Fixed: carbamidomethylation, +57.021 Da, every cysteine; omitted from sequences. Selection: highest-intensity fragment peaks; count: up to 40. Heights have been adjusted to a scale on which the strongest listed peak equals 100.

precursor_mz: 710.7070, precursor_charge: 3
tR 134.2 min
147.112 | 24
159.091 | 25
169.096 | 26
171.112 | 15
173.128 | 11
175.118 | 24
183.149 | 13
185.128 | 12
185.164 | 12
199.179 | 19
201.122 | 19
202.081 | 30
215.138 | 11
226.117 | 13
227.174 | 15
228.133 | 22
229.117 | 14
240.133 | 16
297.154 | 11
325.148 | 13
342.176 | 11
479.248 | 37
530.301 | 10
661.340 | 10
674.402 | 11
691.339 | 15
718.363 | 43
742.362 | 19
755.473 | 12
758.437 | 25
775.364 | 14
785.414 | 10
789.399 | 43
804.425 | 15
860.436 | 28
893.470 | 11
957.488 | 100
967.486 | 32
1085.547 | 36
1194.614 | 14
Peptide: SNFSVAILNVGAPAAGMNAAVR, 90%
Modified residues: none
Monoisotopic mass: 2129.1052 Da
Precursor error: -2.8 ppm
Order taken from the database: S1-N2, F3-V10, G11-A12, N18-V21
Fragment annotation: 169.096 [AP internal]; 171.112 [VA internal]; 175.118 [y1]; 185.128 [AI internal]; 199.179 [IL-CO internal]; 202.081 [b2]; 226.117 [GAP internal]; 227.174 [IL internal]; 228.133 [LN internal]; 240.133 [APA internal]; 297.154 [GAPA internal]; 342.176 [NVGA internal]; 479.248 [y10^2]; 530.301 [y5]; 661.340 [y6]; 718.363 [y7]; 789.399 [y8]; 860.436 [y9]; 957.488 [y10]; 1085.547 [y12]

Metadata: Derived from Sparus aurata. Sample details: material: skin mucus; treatment: hypoxia. Cleavage enzyme: trypsin. These spectra were measured on Q Exactive.